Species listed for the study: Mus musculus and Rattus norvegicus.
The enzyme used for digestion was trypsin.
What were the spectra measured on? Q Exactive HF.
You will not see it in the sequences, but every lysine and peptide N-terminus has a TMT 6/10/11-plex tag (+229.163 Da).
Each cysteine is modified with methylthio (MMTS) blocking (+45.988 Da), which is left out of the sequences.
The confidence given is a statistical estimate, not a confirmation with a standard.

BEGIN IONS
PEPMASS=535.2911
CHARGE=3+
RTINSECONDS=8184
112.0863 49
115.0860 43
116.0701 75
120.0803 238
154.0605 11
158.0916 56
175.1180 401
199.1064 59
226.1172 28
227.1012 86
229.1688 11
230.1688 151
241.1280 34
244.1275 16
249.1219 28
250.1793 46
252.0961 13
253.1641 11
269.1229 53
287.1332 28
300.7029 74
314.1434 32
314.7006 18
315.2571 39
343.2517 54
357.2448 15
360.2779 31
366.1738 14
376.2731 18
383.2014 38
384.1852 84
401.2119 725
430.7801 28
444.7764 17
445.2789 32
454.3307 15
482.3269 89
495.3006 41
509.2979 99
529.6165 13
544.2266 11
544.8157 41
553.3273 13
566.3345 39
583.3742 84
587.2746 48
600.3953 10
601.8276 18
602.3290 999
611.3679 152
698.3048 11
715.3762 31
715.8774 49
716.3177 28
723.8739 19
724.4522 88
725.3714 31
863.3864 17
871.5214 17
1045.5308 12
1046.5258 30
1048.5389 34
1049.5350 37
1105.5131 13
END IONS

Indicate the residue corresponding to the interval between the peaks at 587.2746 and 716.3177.
The interval measures 129.0431 and matches glutamate (E), residue mass 129.0426.

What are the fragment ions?
175.1180 y1; 401.2119 y3; 587.2746 y5; 716.3177 y6; 863.3864 y7; 1105.5131 y9; 343.2517 b1; 250.1793 b2^2+; 314.7006 b3^2+; 444.7764 b5^2+; 509.2979 b6^2+; 544.8157 b7^2+; 602.3290 b8^2+; 715.3762 b10^2+; 158.0916 y1-NH3; 287.1332 y2-NH3; 383.2014 y3-H2O; 384.1852 y3-NH3; 698.3048 y6-H2O; 482.3269 b2-NH3; 611.3679 b3-NH3; 724.4522 b4-NH3; 871.5214 b5-NH3; 315.2571 a1; 600.3953 a3; 529.6165 precursor-NH3^3+; 199.1064 int. PE-CO; 227.1012 int. PE; 112.0863 imm R-NH3; 120.0803 imm F; 230.1688 tag ion; 715.8774 b10^2+ 13C

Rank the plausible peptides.
LRELFEADPER, confident, 99%

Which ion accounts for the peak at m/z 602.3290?
The ion b8^2+ gives the peak at m/z 602.3290; it corresponds to the first 8 residues (LRELFEAD), charge 2+.